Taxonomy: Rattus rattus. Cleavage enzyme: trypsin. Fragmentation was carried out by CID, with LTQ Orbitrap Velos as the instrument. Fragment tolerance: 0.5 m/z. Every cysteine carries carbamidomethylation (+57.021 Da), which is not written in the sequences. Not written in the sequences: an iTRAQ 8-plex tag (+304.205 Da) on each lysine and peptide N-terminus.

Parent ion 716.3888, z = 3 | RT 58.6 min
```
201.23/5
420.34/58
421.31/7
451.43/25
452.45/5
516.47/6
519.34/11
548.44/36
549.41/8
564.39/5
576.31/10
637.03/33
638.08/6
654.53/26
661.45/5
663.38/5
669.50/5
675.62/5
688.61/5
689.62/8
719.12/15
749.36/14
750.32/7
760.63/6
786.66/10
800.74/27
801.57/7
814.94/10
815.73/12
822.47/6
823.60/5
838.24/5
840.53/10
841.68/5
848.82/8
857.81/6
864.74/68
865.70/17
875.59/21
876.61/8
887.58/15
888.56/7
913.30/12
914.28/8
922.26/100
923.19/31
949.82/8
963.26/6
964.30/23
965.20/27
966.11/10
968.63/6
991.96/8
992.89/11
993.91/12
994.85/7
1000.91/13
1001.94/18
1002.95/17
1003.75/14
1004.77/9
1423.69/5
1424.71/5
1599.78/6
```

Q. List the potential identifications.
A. DVGLADRFEEYPK (high)

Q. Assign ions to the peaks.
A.
| m/z | ion |
|---|---|
| 420.34 | b1 |
| 421.31 | b1 M+1 |
| 451.43 | y1 |
| 452.45 | y1 M+1 |
| 516.47 | b7++ |
| 519.34 | b2 |
| 548.44 | y2 |
| 549.41 | y2 M+1 |
| 576.31 | b3 |
| 637.03 | y7++ |
| 654.53 | b9++ |
| 661.45 | a4 |
| 689.62 | b4 |
| 719.12 | b10++ |
| 760.63 | b5 |
| 786.66 | y10++ |
| 800.74 | b11++ |
| 814.94 | y11++ |
| 822.47 | y4-H2O |
| 840.53 | y4 |
| 841.68 | y4 M+1 |
| 848.82 | b12++ |
| 864.74 | y12++ |
| 875.59 | b6 |
| 876.61 | b6 M+1 |
| 1599.78 | b11 |

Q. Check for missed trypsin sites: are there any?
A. Yes, 1: after R7.

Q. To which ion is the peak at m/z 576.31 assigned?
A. m/z 576.31: b3, the first 3 residues (DVG), charge 1+.

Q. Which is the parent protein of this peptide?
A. N(6)-adenosine-methyltransferase non-catalytic subunit METTL14 (Mettl14, A6HVI9, Rattus norvegicus), residues 136 to 148; number of other genes with the same peptide: 1.